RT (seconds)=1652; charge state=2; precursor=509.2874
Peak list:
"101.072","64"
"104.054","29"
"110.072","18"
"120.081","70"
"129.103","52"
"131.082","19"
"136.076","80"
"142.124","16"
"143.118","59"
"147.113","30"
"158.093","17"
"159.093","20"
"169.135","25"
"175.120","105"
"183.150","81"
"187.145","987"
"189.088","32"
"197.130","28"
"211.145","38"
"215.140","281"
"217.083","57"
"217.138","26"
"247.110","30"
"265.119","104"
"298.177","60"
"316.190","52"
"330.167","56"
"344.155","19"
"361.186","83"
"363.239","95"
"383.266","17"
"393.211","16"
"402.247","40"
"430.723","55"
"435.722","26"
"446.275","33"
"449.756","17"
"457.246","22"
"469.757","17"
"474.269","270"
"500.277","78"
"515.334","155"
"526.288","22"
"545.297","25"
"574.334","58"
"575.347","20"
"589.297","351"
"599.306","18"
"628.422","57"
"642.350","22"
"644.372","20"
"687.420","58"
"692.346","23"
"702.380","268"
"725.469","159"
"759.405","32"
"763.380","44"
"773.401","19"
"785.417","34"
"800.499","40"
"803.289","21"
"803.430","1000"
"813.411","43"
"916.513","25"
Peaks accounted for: 158.093 (y1-17) | 175.120 (y1) | 187.145 (a2) | 197.130 (b2-18) | 215.140 (b2) | 298.177 (b3-18) | 316.190 (b3) | 330.167 (int. TLD) | 393.211 (y7-18^2) | 457.246 (y4-17) | 474.269 (y4) | 500.277 (p-18^2) | 526.288 (b5-18) | 589.297 (y5) | 702.380 (y6) | 785.417 (y7-18) | 803.430 (y7)
First choice: LTTLDEAVR (secure, 98%)
Chemical formula: C43H76N12O16
Theoretical neutral mass: 1016.5502 Da
Bonds covered: 5 of 8
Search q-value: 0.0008
Protein match: Chromosome partitioning protein ParB (C3Y92_00075, A0A4P6HF54)
Probable co-eluting peptide: EYPILLNR [z=2] - 402.247 (y3) | 515.334 (y4) | 628.422 (y5) | 725.469 (y6)

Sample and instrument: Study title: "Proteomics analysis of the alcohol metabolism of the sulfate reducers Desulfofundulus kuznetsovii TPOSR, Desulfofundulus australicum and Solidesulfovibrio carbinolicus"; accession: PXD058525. Digestion was done with trypsin. Fragmentation: HCD; instrument: Orbitrap Exploris 480.